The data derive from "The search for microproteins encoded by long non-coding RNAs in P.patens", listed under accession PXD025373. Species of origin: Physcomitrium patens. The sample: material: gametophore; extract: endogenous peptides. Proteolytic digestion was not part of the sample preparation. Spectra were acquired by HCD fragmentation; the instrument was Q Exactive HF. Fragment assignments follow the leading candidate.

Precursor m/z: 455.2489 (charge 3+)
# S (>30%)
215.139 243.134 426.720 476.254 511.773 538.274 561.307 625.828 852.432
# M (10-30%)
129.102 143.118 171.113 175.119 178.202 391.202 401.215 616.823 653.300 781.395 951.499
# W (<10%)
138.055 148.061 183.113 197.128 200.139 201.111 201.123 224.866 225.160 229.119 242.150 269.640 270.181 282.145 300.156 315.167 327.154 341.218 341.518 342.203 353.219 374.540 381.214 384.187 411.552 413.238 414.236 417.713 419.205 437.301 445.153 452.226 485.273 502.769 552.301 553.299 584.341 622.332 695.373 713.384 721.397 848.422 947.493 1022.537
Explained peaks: 175.119 y1 +R, 401.215 y3 +PE, 201.111 y3++, 538.274 y4 +H, 269.640 y4++, 653.300 y5 +D, 327.154 y5++, 781.395 y6 +K, 391.202 y6++, 852.432 y7 +A, 426.720 y7++, 951.499 y8 +V, 476.254 y8++, 1022.537 y9 +A, 511.773 y9++, 341.518 y9+++, 561.307 y10++ +V, 374.540 y10+++, 625.828 y11++ +E, 243.134 b2 +LE, 342.203 b3 +V, 413.238 b4 +A, 384.187 y3-NH3, 417.713 y7-H2O++, 502.769 y9-H2O++, 552.301 y10-H2O++, 616.823 y11-H2O++, 215.139 a2, 143.118 internal VA-CO, 171.113 internal VA, 200.139 internal AK, 201.123 internal EV-CO, 229.119 internal EV, 242.150 internal AVA, 270.181 internal VAV, 282.145 internal EVA-H2O, 300.156 internal EVA, 315.167 internal AKD, 341.218 internal VAVA, 414.236 internal VAKD, 452.226 internal AKDH
Candidate peptides:
1. LEVAVAKDHPER [0.99]
PTMs: none
Chemical formula: C59H98N18O19
Theoretical neutral mass: 1362.7256 Da
Mass error: -0.5 ppm
Bonds covered: 10 of 11
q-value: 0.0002
From protein: Uncharacterized protein (LOC112287634, A0A2K1JZF7)
Position in protein: 99-110
Species: Physcomitrium patens
Measured neutral mass: 1362.725 Da